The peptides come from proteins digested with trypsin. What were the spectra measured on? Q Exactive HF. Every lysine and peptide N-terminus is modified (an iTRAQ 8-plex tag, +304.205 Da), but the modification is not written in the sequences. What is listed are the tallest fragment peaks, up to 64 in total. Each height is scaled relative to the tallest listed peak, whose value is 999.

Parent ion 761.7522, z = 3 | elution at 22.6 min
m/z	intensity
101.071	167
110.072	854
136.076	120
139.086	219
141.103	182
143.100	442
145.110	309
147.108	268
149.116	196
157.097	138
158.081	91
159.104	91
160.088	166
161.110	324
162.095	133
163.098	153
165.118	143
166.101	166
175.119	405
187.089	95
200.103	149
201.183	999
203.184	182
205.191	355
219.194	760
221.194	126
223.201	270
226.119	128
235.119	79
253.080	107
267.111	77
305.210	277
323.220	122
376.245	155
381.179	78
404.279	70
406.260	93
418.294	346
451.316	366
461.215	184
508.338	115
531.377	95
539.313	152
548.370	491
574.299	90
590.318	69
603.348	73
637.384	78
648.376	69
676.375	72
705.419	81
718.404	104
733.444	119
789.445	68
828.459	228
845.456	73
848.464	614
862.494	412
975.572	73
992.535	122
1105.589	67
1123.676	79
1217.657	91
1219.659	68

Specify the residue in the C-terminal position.
Lysine, K.

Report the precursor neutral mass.
First m/z − 1.00728, then × 3: 2282.235 Da.

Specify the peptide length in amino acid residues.
It has 15 residues.

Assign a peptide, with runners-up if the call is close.
LLSDDPPHELPQEGK
P(correct): 99%
Could also be: -

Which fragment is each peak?
101.071 Imm-Q, 110.072 Imm-H, 305.210 cleaved tag, 418.294 b1, 451.316 y1, 461.215 internal PPHE, 508.338 y2, 531.377 b2, 574.299 internal PPHEL, 590.318 b8++, 637.384 y3, 718.404 y10++, 733.444 b4, 845.456 y5-NH3, 848.464 b5, 862.494 y5, 975.572 y6

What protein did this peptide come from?
Phosphodiesterase (A0A3Q1FYQ5), residues 94 to 108; the same sequence is also encoded elsewhere (other genes: 1).

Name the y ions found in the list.
y1, y2, y3, y5, y6 and y10.

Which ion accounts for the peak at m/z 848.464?
The identity of the m/z 848.464 peak is b5: the first 5 residues (LLSDD), charge 1+.